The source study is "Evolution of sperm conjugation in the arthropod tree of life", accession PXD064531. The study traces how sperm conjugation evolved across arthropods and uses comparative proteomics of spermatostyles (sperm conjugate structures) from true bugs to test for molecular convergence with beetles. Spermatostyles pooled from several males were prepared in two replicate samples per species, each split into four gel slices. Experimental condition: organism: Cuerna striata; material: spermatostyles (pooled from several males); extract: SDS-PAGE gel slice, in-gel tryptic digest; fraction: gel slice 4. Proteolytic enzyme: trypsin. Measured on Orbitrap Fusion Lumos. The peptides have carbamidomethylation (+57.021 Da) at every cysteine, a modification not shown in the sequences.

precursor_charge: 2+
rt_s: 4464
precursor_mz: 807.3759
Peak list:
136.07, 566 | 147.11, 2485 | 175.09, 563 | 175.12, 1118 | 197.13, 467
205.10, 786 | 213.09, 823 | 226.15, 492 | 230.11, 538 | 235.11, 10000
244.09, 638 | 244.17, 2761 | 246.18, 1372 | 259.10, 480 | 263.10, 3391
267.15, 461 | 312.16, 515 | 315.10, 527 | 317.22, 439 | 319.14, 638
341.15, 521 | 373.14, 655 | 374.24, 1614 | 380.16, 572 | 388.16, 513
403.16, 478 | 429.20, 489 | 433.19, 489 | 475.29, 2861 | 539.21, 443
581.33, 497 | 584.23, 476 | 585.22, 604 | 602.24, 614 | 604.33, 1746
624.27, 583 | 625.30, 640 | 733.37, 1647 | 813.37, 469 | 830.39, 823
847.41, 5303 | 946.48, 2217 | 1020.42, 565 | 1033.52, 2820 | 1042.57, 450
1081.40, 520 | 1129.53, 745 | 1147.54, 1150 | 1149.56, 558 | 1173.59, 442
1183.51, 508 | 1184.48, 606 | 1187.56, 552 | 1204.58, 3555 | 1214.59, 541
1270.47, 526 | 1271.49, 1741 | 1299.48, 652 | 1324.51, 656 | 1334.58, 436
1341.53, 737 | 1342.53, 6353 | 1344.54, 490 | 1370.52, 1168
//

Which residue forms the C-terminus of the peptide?
Lysine, i.e. K.

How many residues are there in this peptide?
Number of residues: 15.

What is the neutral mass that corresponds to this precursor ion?
With 1.00728 as the proton mass, (m/z − 1.00728) × 2 = 1612.737 Da.

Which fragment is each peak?
y1+ (147.11), internal-FG (205.10), internal-TGA (230.11), a2+ (235.11), internal-NE (244.09), y2+ (246.18), internal-GNS (259.10), b2+ (263.10), y3+ (317.22), internal-FGN (319.14), internal-NEE (373.14), y4+ (374.24), y5+ (475.29), y6+ (604.33), y7+ (733.37), y8-NH3+ (830.39), y8+ (847.41), y9+ (946.48), y10+ (1033.52), y12-NH3+ (1187.56), y12+ (1204.58)

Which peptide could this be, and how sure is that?
DFFGNSVNEETGAVK, probability 99%

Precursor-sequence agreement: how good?
Taking 807.3757 as the calculated m/z, the error equals +0.2 ppm.

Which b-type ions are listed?
b2.

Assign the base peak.
m/z 235.11 is a2+: the first 2 residues (DF), charge 1+, minus CO.